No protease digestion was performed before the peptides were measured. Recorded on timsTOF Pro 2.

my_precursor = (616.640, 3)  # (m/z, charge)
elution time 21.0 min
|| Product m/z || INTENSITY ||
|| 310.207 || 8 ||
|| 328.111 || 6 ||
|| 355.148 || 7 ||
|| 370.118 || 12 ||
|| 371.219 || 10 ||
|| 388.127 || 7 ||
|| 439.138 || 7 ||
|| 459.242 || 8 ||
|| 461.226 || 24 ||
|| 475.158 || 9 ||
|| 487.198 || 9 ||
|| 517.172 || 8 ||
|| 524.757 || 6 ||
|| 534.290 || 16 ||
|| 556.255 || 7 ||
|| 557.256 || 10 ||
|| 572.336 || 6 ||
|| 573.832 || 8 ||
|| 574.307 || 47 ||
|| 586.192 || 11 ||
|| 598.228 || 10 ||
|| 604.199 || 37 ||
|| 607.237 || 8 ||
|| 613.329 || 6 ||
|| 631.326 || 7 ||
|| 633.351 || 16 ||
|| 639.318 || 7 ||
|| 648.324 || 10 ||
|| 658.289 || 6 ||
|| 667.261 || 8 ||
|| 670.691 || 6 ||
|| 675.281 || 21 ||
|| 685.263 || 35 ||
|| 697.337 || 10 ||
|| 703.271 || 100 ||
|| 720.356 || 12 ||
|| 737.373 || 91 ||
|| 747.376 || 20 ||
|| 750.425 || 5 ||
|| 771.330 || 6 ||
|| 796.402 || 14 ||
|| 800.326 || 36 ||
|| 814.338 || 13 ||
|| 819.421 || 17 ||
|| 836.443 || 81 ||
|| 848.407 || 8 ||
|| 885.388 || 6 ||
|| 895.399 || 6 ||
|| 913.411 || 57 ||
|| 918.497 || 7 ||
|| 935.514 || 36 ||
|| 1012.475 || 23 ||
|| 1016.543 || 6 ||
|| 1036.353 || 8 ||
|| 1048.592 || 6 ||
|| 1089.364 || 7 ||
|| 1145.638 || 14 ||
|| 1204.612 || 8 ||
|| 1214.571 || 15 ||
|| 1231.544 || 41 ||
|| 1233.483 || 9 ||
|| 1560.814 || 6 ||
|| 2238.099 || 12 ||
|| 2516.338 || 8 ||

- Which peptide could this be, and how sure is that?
  SEEEEVPLVVYLKENA 0.99

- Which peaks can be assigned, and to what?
  - 703.271: b6
- 737.373: y6
- 836.443: y7
- 913.411: b8
- 574.307: y5
- 604.199: b5
- 935.514: y8
- 800.326: b7
- 685.263: b6-H2O
- 461.226: y4
- 1012.475: b9
- 675.281: a6
- 819.421: y7-NH3
- 534.290: YLKE internal
- 1145.638: y10
- 720.356: y6-NH3
- 370.118: EEE-H2O internal
- 586.192: b5-H2O
- 371.219: LKE internal
- 487.198: EEEV internal
- 475.158: b4
- 517.172: EEEE internal
- 310.207: VPL internal
- 459.242: y8-H2O++
- 918.497: y8-NH3
- 388.127: EEE internal
- 895.399: b8-H2O
- 572.336: PLVVY internal
- 328.111: b3-H2O
- 1048.592: y9

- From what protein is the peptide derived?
  Synaptopodin (Synpo, Q9Z327), residues 258 to 273.

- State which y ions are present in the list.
  y4, y5, y6, y7, y8, y9 and y10.

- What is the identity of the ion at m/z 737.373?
  You are looking at y6 at m/z 737.373, which corresponds to the last 6 residues (YLKENA), charge 1+.